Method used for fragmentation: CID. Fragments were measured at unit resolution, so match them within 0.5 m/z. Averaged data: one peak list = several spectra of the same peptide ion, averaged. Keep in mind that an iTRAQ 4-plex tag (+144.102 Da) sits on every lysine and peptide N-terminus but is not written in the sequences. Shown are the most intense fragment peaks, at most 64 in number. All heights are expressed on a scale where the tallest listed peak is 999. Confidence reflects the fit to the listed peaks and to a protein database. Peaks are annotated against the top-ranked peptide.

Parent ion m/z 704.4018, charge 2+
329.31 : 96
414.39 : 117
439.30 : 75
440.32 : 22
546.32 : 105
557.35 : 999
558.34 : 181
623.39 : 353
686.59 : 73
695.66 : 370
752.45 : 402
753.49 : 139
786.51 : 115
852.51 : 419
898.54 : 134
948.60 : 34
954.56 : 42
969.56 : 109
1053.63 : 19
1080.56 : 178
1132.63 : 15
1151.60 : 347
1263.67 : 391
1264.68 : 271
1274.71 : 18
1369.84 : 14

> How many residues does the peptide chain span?
Peptide length = 11 residues.

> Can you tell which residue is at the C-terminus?
Arginine [R].

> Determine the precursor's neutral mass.
First m/z − 1.00728, then × 2: 1406.789 Da.

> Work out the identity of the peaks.
y3 +TYR = 439.30, y5 +IA = 623.39, y6 +E = 752.45, b2 +LA = 329.31, b4 +LD = 557.35, b7 +VEI = 898.54, b8 +A = 969.56, y8-H2O = 948.60, y10-H2O = 1132.63, b9-NH3 = 1053.63, a3 = 414.39, prec-H2O 2+ = 695.66, y3 isotope = 440.32, b4 isotope = 558.34, y6 isotope = 753.49

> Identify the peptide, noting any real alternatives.
- LALDVEIATYR | confident

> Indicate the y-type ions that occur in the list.
y3, y5 and y6.

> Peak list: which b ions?
b2, b4, b7 and b8.

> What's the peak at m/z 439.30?
Ion y3 is the peak at m/z 439.30: the last 3 residues (TYR), charge 1+.